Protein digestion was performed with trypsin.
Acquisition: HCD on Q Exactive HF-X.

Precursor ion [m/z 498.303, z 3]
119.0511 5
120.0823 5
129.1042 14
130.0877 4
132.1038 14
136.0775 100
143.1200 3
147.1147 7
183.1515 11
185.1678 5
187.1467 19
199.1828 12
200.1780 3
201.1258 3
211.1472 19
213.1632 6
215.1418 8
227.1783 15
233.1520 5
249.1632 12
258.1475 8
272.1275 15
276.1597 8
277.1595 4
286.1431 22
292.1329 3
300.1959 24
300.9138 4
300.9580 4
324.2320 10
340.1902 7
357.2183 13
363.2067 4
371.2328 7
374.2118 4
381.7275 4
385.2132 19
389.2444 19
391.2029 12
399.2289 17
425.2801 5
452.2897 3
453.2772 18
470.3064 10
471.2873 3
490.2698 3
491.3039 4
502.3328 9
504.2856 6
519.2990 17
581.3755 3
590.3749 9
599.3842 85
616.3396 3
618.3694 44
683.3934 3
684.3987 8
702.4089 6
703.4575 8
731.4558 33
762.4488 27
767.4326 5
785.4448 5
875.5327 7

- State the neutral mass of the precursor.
  1491.887 Da; that is (m/z − 1.00728) times 3.

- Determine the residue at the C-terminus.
  Lysine (K).

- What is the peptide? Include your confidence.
  1. KVSFGVLYPLLEK (very high)

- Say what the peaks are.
  147.1147 (y1); 276.1597 (y2); 389.2444 (y3); 502.3328 (y4); 599.3842 (y5); 300.1959 (y5++); 762.4488 (y6); 381.7275 (y6++); 875.5327 (y7); 519.2990 (b5); 618.3694 (b6); 731.4558 (b7); 129.1042 (y1-H2O); 130.0877 (y1-NH3); 258.1475 (y2-H2O); 371.2328 (y3-H2O); 581.3755 (y5-H2O); 211.1472 (b2-NH3); 200.1780 (a2); 491.3039 (a5); 590.3749 (a6); 703.4575 (a7); 185.1678 (internal-VL-CO); 199.1828 (internal-LL-CO); 213.1632 (internal-VL); 227.1783 (internal-LL); 249.1632 (internal-LY-CO); 277.1595 (internal-LY); 292.1329 (internal-SFG); 324.2320 (internal-PLL); 374.2118 (internal-LYP); 391.2029 (internal-VSFG); 453.2772 (internal-PLLE); 120.0823 (imm. F); 136.0775 (imm. Y)

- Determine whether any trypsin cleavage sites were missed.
  1 altogether: after K1.

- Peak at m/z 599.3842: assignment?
  The ion at m/z 599.3842 is y5, corresponding to the last 5 residues (PLLEK), charge 1+.